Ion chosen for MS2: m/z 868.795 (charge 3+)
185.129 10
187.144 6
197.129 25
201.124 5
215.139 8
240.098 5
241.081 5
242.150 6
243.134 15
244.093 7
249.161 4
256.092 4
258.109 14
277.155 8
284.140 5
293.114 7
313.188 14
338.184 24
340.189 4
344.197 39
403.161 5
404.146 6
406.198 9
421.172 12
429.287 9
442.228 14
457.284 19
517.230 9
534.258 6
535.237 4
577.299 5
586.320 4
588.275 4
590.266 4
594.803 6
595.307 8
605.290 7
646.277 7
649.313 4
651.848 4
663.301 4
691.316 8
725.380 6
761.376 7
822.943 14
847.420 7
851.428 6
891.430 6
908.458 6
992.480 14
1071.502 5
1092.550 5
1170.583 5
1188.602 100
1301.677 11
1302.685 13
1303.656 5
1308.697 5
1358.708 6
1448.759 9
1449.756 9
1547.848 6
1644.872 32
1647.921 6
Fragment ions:
m/z 338.18: y2 +YR
m/z 590.27: y4 +HD
m/z 691.32: y5 +T
m/z 891.43: y7 +SL
m/z 992.48: y8 +T
m/z 1188.60: y10 +PV
m/z 594.80: y10^2+
m/z 1301.68: y11 +L
m/z 1448.76: y12 +F
m/z 1547.85: y13 +V
m/z 1644.87: y14 +P
m/z 822.94: y14^2+
m/z 185.13: b2 +AI
m/z 313.19: b3 +Q
m/z 442.23: b4 +E
m/z 605.29: b5 +Y
m/z 847.42: b7 +LE
m/z 1170.58: y10-H2O
m/z 588.28: b5-NH3
m/z 577.30: a5
m/z 1302.69: p^2+
m/z 187.14: internal LT-CO
m/z 197.13: internal PV
m/z 201.12: internal VT
m/z 215.14: internal LT
m/z 240.10: internal QE-H2O
m/z 242.15: internal IQ
m/z 243.13: internal LE
m/z 249.16: internal YL-CO
m/z 258.11: internal QE
m/z 277.16: internal YL
m/z 293.11: internal EY
m/z 340.19: internal EIP
m/z 344.20: internal PVF
m/z 403.16: internal QEY-H2O
m/z 406.20: internal EYL
m/z 421.17: internal QEY
m/z 457.28: internal IPVF
m/z 534.26: internal IQEY
m/z 535.24: internal EYLE
m/z 595.31: y10^2+ isotope
m/z 1449.76: y12 isotope
First choice: AIQEYLEIPVFLPVTSLTHDYR
Posterior probability: 50%
Runners-up: AIQEYLEIPVFLPVTSITHDYR 50%
Neutral mass: 2603.363 Da

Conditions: The proteins underwent trypsin digestion. Fragmentation method: HCD.